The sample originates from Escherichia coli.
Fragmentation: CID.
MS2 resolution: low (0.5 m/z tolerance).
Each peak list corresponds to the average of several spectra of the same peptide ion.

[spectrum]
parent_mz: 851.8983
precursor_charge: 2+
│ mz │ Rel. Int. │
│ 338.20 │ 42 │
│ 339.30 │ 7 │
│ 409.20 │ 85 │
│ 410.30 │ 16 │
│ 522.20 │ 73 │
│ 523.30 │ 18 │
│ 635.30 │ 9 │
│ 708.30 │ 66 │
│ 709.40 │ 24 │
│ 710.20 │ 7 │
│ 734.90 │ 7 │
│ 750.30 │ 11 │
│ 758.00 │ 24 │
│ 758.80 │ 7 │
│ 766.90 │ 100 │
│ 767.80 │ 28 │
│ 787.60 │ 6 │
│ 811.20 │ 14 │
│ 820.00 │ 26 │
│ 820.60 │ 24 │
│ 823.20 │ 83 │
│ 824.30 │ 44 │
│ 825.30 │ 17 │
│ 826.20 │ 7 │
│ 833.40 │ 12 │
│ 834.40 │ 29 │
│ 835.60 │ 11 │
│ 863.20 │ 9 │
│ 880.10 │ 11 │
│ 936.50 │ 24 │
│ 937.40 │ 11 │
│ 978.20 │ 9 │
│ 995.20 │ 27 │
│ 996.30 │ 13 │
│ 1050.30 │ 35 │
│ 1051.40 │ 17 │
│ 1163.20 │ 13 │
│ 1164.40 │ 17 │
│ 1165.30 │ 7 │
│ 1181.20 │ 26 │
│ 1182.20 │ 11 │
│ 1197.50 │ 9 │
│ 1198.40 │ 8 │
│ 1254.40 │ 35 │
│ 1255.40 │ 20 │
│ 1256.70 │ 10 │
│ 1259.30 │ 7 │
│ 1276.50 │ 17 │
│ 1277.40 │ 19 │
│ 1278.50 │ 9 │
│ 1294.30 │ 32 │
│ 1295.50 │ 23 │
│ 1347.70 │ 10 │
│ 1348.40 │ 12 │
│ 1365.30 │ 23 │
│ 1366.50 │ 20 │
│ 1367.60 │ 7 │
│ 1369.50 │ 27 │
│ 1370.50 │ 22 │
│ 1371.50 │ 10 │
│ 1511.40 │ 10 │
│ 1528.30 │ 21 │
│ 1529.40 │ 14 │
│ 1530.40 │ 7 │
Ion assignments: 338.20 y2, 409.20 y3, 522.20 y4, 708.30 y5, 823.20 y6, 936.50 y7, 1050.30 y8, 1197.50 y9, 1254.40 y10, 1369.50 y11, 880.10 b8, 995.20 b9, 1181.20 b10, 1294.30 b11, 1365.30 b12, 1528.30 b13, 863.20 b8-17, 978.20 b9-17, 1163.20 b10-18, 1164.40 b10-17, 1276.50 b11-18, 1277.40 b11-17, 1348.40 b12-17, 1511.40 b13-17, 766.90 y12^2+ or b7, 410.30 y3 isotope, 523.30 y4 isotope, 709.40 y5 isotope, 824.30 y6 isotope, 937.40 y7 isotope, 996.30 b9 isotope, 1051.40 y8 isotope, 1165.30 b10-17 isotope, 1182.20 b10 isotope, 1198.40 y9 isotope, 1255.40 y10 isotope, 1278.50 b11-17 isotope, 1295.50 b11 isotope, 1366.50 b12 isotope, 1370.50 y11 isotope, 1529.40 b13 isotope
Proposed peptides:
#1 GLYDGM[+15.9949]NLDWLAYR (0.99)
Modifications: oxidation on M6 | Share of listed intensity explained: 79% | Backbone bonds with an ion: 11 of 13 | Protein: Tryptophanase (tnaA, P0A853) | Protein positions: 321-334 | Organism: Escherichia coli